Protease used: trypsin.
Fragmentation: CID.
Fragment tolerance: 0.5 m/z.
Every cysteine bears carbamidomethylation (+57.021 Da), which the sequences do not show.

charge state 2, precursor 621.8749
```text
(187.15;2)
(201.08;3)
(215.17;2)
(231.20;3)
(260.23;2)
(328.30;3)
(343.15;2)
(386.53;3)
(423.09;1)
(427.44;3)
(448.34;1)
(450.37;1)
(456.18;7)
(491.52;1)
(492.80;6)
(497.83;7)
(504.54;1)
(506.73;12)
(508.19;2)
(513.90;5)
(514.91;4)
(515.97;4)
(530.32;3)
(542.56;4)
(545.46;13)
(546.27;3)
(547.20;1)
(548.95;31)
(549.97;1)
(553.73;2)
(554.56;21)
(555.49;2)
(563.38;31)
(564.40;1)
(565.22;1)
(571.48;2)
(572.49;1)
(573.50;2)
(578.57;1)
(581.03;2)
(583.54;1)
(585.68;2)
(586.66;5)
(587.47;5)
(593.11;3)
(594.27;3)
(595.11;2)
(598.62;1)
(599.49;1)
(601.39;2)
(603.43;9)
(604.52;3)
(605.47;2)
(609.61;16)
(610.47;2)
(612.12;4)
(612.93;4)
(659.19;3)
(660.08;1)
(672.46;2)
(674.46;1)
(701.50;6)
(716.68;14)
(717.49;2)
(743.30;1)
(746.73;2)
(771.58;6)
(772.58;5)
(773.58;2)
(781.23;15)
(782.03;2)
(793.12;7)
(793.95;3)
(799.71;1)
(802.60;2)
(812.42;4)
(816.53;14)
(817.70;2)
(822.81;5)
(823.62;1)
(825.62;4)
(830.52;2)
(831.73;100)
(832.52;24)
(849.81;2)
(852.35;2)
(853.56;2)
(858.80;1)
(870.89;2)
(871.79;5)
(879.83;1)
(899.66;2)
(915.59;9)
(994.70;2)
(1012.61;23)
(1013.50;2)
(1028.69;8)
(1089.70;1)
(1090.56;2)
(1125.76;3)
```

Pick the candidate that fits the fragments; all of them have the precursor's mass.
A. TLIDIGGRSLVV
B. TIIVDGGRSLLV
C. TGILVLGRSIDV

B, that is, TIIVDGGRSLLV. b and y ions with a match: 11 for A, 20 for B and 5 for C.

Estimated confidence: firm
Peak annotations: b11++ 563.38, b10 1012.61, b11-H2O++ 554.56, y8 816.53, y9 915.59, y10 1028.69, y7 701.50, y5 587.47, b8 812.42, b3 328.30, y2 231.20, b11 1125.76, b4 427.44, b2 215.17, b10 iso1 1013.50, b9 899.66, y8 iso1 817.70